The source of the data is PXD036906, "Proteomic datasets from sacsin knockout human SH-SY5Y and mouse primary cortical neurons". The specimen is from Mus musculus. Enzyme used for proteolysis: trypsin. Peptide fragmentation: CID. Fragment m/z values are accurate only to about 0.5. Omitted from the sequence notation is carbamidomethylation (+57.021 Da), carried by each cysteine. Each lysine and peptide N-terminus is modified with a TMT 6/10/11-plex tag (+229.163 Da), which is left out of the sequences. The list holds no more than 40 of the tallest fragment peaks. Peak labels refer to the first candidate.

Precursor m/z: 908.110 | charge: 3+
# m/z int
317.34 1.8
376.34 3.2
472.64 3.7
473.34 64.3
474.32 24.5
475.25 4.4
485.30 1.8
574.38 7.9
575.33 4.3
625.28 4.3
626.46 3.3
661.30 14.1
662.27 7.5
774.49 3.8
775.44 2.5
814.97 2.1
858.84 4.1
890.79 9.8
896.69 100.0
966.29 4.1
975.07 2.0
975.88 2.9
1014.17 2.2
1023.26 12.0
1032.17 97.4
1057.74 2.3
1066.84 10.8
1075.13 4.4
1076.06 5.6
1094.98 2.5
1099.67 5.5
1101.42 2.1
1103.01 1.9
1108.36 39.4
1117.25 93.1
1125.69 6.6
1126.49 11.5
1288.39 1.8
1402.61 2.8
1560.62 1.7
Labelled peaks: b1+ 317.34, y1+ 376.34, y2+ 473.34, y2+ isotope 474.32, b3+ 485.30, y3+ 574.38, y11++ or y4+ 661.30, y5+ 774.49, b15-H2O++ 814.97, b20++ 1075.13, b9+ 1101.42, b21++ 1125.69
ID: SPADSGNDQDANGTSSSQLSTPK (prob. 90%)
Mods: only the fixed ones
Molecular formula: C104[13C]8H182N30[15N]2O46
Protein: Neuronal migration protein doublecortin (Dcx, O88809)
Organism: Mus musculus
Residues the ladder does not order: P2-A3, D4-Q9, D10-Q18, L19-S20